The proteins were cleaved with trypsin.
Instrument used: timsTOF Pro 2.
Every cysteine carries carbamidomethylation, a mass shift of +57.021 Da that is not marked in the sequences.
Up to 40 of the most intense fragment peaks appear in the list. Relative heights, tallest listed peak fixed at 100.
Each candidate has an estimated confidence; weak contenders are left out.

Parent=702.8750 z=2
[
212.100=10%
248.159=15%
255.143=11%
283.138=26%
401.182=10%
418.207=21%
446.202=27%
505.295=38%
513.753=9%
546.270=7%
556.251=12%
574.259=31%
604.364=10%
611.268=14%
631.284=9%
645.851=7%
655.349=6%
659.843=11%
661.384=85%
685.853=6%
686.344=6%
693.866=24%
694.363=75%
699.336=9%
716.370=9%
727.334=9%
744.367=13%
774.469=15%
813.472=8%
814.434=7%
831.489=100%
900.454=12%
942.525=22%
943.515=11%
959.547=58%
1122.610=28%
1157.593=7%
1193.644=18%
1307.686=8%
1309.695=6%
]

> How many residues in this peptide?
Number of residues: 14.

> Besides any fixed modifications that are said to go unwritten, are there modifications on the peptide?
No, none to report.

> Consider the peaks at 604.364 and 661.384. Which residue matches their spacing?
The observed gap, 57.020, agrees with the residue mass of glycine (G), 57.021.

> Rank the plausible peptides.
PNAYQGLGVSGLTK
Confidence: confident, 99%
Close rivals: nothing close

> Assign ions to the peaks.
{"y2": 248.159, "y5": 505.295, "y6": 604.364, "y7": 661.384, "y8": 774.469, "y9": 831.489, "y10": 959.547, "y11": 1122.610, "y12": 1193.644, "y13": 1307.686, "b2": 212.100, "b3": 283.138, "b4": 446.202, "b5": 574.259, "b6": 631.284, "b7": 744.367, "b9": 900.454, "b12": 1157.593, "y9-H2O": 813.472, "y10-NH3": 942.525, "b5-H2O": 556.251, "b7-NH3": 727.334, "a3": 255.143, "a4": 418.207, "a7": 716.370, "precursor-H2O++": 693.866, "precursor-NH3++": 694.363}

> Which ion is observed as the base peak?
The peak at m/z 831.489 is y9: the last 9 residues (GLGVSGLTK), charge 1+.

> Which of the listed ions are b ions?
b2, b3, b4, b5, b6, b7, b9 and b12.

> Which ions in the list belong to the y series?
y2, y5, y6, y7, y8, y9, y10, y11, y12 and y13.